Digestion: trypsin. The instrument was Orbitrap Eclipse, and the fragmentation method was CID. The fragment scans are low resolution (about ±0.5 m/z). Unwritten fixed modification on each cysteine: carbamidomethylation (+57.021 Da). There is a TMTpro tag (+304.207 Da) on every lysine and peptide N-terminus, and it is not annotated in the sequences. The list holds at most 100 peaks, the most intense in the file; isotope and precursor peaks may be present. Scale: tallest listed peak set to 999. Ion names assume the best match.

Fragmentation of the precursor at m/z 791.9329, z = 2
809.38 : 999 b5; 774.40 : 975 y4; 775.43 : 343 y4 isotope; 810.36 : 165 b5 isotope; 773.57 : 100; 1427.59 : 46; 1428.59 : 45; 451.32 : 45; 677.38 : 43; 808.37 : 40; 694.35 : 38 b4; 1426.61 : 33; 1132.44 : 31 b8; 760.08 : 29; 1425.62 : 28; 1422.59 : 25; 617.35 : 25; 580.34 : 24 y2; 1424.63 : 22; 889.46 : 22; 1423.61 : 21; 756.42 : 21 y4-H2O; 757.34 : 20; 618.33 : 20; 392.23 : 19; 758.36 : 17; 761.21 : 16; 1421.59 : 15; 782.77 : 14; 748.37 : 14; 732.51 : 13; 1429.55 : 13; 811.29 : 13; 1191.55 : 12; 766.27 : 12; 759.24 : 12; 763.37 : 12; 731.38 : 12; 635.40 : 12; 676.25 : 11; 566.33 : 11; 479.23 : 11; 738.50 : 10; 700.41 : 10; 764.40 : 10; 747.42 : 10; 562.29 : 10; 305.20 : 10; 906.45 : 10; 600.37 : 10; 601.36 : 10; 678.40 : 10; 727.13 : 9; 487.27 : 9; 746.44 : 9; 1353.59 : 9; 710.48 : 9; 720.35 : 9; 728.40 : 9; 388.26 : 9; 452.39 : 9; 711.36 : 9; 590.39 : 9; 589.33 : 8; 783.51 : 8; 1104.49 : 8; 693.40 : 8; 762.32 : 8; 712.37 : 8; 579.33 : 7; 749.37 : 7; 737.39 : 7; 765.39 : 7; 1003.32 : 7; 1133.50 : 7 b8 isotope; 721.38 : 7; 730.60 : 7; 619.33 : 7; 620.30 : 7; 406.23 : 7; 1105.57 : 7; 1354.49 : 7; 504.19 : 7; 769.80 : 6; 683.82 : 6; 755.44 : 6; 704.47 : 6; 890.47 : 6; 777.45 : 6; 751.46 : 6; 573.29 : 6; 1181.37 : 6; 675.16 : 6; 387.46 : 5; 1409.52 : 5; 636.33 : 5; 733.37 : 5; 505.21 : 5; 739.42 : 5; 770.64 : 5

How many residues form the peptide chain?
A total of 9 residues.

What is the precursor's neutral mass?
1581.851 Da, where the mass equals 2 times (m/z − 1.00728).

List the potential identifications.
SSSQDPPEK 99%

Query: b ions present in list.
b4, b5 and b8.

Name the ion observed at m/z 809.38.
The ion at m/z 809.38 is b5, corresponding to the first 5 residues (SSSQD), charge 1+.

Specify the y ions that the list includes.
y2 and y4.

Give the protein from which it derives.
Ubiquitin-like modifier-activating enzyme 1 (UBA1, P22314), residues 619 to 627.